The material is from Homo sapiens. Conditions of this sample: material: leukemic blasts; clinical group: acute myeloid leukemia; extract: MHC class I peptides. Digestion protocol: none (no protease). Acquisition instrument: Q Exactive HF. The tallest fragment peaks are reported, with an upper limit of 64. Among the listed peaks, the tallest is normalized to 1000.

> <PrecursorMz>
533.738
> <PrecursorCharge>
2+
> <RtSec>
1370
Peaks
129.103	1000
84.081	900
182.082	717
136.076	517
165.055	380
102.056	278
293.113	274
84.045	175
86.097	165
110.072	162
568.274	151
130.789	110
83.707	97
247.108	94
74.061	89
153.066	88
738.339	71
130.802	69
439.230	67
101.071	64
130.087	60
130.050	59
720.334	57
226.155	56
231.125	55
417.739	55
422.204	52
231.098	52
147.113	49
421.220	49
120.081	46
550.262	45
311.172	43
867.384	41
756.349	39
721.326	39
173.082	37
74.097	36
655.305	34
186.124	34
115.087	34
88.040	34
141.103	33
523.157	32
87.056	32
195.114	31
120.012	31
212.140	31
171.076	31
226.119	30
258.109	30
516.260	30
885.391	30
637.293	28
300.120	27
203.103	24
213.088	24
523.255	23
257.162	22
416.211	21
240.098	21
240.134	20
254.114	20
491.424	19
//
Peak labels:
  182.082 y1+
  311.172 b3+
  439.230 b4+
  568.274 b5+
  655.305 b6+
  756.349 b7+
  885.391 b8+
  293.113 y2-H2O+
  421.220 b4-H2O+
  422.204 b4-NH3+
  550.262 b5-H2O+
  637.293 b6-H2O+
  738.339 b7-H2O+
  867.384 b8-H2O+
  84.045 a1+
  74.061 immonium T
  84.081 immonium K-NH3
  101.071 immonium Q
  102.056 immonium E
  136.076 immonium Y
Peptide call: (pyro)-QAKQESTEY [99%]
Modifications: cyclisation to pyroglutamate on the N-terminus
Molecular formula: C45H67N11O19
Intensity explained: 52%
Backbone bonds with an ion: 6 of 8
Organism: Homo sapiens
Order not shown by the fragments: Q1-K3